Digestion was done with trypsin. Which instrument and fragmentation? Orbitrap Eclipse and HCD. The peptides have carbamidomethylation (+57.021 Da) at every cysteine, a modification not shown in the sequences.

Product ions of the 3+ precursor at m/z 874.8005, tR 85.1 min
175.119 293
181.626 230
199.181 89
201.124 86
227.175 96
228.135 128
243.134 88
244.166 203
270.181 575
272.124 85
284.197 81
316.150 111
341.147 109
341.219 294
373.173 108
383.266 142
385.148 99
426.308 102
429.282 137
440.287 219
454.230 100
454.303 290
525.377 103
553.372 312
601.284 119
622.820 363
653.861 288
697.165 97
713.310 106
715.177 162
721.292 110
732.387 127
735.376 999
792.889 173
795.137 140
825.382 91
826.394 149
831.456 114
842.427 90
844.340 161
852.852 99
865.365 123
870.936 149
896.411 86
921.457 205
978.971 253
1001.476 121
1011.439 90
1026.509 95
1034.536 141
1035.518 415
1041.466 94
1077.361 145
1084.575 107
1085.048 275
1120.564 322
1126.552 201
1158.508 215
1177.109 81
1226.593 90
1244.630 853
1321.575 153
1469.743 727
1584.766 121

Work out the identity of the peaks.
244.166: y2; 429.282: y4; 732.387: y7; 831.456: y8; 1244.630: y12; 622.820: y12++; 1469.743: y15; 735.376: y15++; 1584.766: y16; 792.889: y16++; 842.427: y17++; 870.936: y18++; 921.457: y19++; 978.971: y20++; 1035.518: y21++; 1085.048: y22++; 1120.564: y23++; 1177.109: y24++; 270.181: b3; 383.266: b4; 454.303: b5; 553.372: b6; 1026.509: y21-H2O++; 426.308: a5; 525.377: a6; 199.181: int LI-CO; 201.124: int VT; 227.175: int LI; 228.135: int QV; 272.124: int GVD; 284.197: int IAV; 341.147: int DPGA; 373.173: int DTGV

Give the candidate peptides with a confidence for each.
1. GVLIAVLDTGVDPGAPGMQVTSDGKPK (99%)